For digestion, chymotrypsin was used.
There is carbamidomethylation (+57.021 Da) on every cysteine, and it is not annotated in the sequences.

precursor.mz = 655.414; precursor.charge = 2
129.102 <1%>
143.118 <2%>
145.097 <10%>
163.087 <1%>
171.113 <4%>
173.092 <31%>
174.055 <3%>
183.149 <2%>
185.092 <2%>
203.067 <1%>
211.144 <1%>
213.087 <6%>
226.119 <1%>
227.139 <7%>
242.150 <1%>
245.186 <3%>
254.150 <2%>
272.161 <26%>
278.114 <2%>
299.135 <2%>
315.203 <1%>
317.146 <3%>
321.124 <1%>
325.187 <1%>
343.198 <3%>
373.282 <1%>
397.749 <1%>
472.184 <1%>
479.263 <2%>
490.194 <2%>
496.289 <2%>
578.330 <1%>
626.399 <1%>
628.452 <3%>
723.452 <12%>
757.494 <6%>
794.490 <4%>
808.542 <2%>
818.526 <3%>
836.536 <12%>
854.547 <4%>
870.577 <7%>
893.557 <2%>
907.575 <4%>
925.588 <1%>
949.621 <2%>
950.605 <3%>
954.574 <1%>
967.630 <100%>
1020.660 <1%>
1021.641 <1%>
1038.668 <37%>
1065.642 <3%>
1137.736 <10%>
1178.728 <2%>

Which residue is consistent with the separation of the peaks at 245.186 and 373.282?
Delta = 128.096; match: lysine (K) (residue mass 128.095).

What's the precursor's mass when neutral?
Neutral mass: 1308.813 Da; formula: (m/z − 1.00728) × 2.

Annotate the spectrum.
y(2) 245.186, y(3) 373.282, y(5) 628.452, y(6) 757.494, y(7) 870.577, y(8) 967.630, y(9) 1038.668, y(10) 1137.736, b(2) 173.092, b(3) 272.161, b(4) 343.198, b(10) 1065.642, b(11) 1178.728, y(8)-H2O 949.621, y(8)-NH3 950.605, y(9)-H2O 1020.660, y(9)-NH3 1021.641, b(3)-H2O 254.150, b(4)-H2O 325.187, a(2) 145.097, a(4) 315.203, internal-AV-CO 143.118, internal-AV 171.113, internal-PI-CO 183.149, internal-PI 211.144, internal-AVA 242.150, internal-PIER 496.289, internal-PIERVK 723.452

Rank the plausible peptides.
TAVAPIERVKLL
Probability correct: 99%

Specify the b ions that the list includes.
b2, b3, b4, b10 and b11.

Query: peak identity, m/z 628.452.
m/z 628.452 is y(5): the last 5 residues (RVKLL), charge 1+.

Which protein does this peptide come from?
ADP/ATP translocase (ant-1.4, G5EFU2), residues 41 to 52; number of other genes with the same peptide: 5.